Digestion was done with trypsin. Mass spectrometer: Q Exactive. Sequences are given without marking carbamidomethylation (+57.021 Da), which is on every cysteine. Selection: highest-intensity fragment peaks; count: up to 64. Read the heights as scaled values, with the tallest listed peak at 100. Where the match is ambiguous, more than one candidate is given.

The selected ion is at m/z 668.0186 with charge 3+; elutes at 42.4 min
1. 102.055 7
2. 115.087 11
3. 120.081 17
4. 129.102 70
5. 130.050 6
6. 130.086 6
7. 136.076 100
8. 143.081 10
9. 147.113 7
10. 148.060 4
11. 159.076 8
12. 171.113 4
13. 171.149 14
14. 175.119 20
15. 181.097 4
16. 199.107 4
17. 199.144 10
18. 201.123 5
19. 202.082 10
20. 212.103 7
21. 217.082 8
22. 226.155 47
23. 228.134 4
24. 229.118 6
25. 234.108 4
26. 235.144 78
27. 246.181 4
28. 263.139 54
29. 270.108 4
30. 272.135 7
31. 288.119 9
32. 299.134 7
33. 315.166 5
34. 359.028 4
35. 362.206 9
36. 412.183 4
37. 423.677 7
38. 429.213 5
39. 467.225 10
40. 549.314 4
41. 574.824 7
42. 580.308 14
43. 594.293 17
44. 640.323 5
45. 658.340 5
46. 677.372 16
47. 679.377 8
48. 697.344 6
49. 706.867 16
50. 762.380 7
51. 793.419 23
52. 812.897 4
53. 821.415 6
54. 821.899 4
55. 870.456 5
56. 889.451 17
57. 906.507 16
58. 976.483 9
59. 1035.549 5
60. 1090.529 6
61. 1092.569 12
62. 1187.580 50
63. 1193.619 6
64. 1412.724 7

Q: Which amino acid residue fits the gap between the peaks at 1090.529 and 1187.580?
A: The gap equals 97.051 and corresponds to proline (P), which has a residue mass of 97.053.

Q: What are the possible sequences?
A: VYVVEPKPNSPDQFQVR
How sure: confident

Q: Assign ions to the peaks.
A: imm E at 102.055; imm F at 120.081; imm Y at 136.076; VV-28 internal at 171.149; y1 at 175.119; VV internal at 199.144; VE-28 internal at 201.123; NS internal at 202.082; PN internal at 212.103; PK internal at 226.155; QV internal at 228.134; VE internal at 229.118; a2 at 235.144; b2 at 263.139; PNS internal at 299.134; b3 at 362.206; y4 at 549.314; y10(2+) at 594.293; y11(2+) at 658.340; y5 at 677.372; y12(2+) at 706.867; y13-18(2+) at 762.380; y15(2+) at 870.456; y7 at 889.451; y8 at 976.483; y9 at 1090.529; y10 at 1187.580; b11-17 at 1193.619; y12 at 1412.724

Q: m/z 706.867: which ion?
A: The identity of the m/z 706.867 peak is y12(2+): the last 12 residues (PKPNSPDQFQVR), charge 2+.

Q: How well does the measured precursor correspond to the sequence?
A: The computed m/z is 668.0179; the error is therefore +1.0 ppm.